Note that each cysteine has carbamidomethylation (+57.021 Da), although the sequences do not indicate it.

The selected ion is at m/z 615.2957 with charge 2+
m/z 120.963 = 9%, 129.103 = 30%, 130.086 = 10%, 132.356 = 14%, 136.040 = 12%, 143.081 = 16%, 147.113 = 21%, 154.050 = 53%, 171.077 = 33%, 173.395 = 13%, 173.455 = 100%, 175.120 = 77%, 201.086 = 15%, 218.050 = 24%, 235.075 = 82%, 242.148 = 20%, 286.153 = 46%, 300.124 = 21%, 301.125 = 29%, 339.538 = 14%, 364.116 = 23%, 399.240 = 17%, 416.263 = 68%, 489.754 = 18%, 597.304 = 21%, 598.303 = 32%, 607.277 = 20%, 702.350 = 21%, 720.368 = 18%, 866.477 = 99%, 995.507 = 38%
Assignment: SM(ox)EPDEHKIK (confidence 0.90)
Modifications: oxidation on M2 | Bonds covered: 3 of 9 | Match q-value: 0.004 | Source protein: MORN repeat protein (HMPREF0397_2085, D5RFV0) | Protein positions: 152-161 | Neutral mass: 1228.577 Da | Order not shown by the fragments: S1-M2, P4-I9
Ion assignments:
ion	m/z
y1-H2O	129.10
y1-NH3	130.09
y1	147.11
b2-CH4SO	171.08
b2	235.08
b3	364.12
y8-NH3^2	489.75
internal PDEHKI	720.37
y7	866.48
y8	995.51

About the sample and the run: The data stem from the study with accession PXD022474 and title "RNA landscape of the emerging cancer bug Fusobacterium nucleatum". The sample is from Fusobacterium nucleatum subsp. nucleatum ATCC 23726. Sample details: strain: ATCC 23726. Cleaved with trypsin. MS/MS on Orbitrap Fusion, fragmentation by HCD.